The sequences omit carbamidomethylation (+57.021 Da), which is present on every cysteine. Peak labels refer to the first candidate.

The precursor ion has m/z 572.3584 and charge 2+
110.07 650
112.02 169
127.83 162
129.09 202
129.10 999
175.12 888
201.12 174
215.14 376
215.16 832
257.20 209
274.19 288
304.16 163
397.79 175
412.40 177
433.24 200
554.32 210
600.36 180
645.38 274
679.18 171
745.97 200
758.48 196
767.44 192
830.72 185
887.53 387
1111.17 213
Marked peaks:
y5 433.24
y8 758.48
y9 887.53
b2 257.20
y1-H2O 129.10
Sequence: KKEIIVTAGGK, fairly confident
Mods: none
Monoisotopic mass: 1142.7023 Da
Precursor mass error: -0.1 ppm
Matched intensity: 25%
Cleavages seen: 3 of 10
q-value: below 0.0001
Source protein: Long-chain-fatty-acid--CoA ligase FadD15 (fadD15, O53521)
Measured neutral mass: 1142.702 Da

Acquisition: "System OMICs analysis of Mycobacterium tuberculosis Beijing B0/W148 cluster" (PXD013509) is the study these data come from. Origin (species): Mycobacterium tuberculosis. Protease used: trypsin. The mass spectrometer was Q Exactive.